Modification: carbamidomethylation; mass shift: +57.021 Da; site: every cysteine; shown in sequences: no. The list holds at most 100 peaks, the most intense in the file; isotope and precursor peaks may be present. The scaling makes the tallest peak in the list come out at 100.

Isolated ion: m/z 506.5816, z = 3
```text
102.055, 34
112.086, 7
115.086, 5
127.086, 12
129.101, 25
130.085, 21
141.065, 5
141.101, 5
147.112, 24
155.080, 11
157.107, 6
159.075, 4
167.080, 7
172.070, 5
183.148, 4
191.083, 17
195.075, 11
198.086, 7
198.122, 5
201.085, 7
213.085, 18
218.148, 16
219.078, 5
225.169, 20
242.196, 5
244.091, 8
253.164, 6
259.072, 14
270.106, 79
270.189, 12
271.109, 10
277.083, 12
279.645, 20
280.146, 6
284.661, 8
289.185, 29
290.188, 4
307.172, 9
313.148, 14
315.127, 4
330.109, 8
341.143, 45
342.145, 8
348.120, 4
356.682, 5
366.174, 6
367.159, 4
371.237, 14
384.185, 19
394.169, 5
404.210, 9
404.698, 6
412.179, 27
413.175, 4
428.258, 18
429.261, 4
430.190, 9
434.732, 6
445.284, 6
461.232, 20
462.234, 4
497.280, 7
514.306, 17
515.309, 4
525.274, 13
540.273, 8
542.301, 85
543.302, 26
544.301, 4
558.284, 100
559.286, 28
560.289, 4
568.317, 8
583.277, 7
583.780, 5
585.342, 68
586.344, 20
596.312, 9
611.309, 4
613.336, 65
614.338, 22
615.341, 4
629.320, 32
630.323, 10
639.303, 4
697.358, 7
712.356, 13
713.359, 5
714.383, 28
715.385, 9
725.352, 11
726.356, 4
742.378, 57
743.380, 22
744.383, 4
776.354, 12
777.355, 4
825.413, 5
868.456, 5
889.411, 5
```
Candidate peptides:
  RLTGNAEM(ox)APGDAAK - firm, 99%
Modifications: oxidation on M8; Elemental formula: C61H104N20O23S; Monoisotopic mass: 1516.7304 Da; Mass error: -4.9 ppm; Intensity explained: 85%; Bond coverage: 13 of 14; Protein match: Large ribosomal subunit protein bL35 (rpmI, O88059); Residues: 43-57; Order not fixed by the main ion series: R1-L2
Labelled peaks:
102.055	imm E
112.086	imm R-NH3
127.086	b2-NH3^2
129.101	y1-H2O
130.085	y1-NH3
141.065	int(TG-H2O)
147.112	y1
155.080	int(PG)
159.075	int(TG)
172.070	int(GN)
191.083	int(M(ox)A-CO)
201.085	int(AE)
218.148	y2
219.078	int(M(ox)A)
242.196	a2
244.091	int(GDA)
253.164	b2-NH3
259.072	int(EM(ox)-H2O)
270.106	int(PGD)
270.189	b2
271.109	int(PGD) 13C
277.083	int(EM(ox))
279.645	y6^2
280.146	y6^2 13C
289.185	y3
290.188	y3 13C
307.172	b6^2
315.127	int(NAE)
330.109	int(AEM(ox)-H2O)
341.143	int(APGD)
342.145	int(APGD) 13C
348.120	int(AEM(ox))
371.237	b3
404.210	y4
412.179	int(PGDAA)
428.258	b4
429.261	b4 13C
461.232	y5
462.234	y5 13C
514.306	a5
515.309	a5 13C
525.274	b5-NH3
540.273	y6-H2O
542.301	b5
543.302	b5 13C
544.301	b5 13C2
558.284	y6
559.286	y6 13C
560.289	y6 13C2
585.342	a6
586.344	a6 13C
596.312	b6-NH3
611.309	y7-H2O
613.336	b6
614.338	b6 13C
615.341	b6 13C2
629.320	y7
630.323	y7 13C
712.356	y8-CH4SO
713.359	y8-CH4SO 13C
714.383	a7
715.385	a7 13C
725.352	b7-NH3
726.356	b7-NH3 13C
742.378	b7
743.380	b7 13C
744.383	b7 13C2
776.354	y8
777.355	y8 13C
825.413	b8-CH4SO
889.411	b8

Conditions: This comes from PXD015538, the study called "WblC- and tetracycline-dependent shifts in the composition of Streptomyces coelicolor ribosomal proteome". The sample is from Streptomyces coelicolor A3(2). Conditions of this sample: strain: A3(2); material: 70S ribosome fraction; genotype: wild type; treatment: untreated. Proteins were digested with trypsin. How were the spectra acquired? On Q Exactive, using HCD.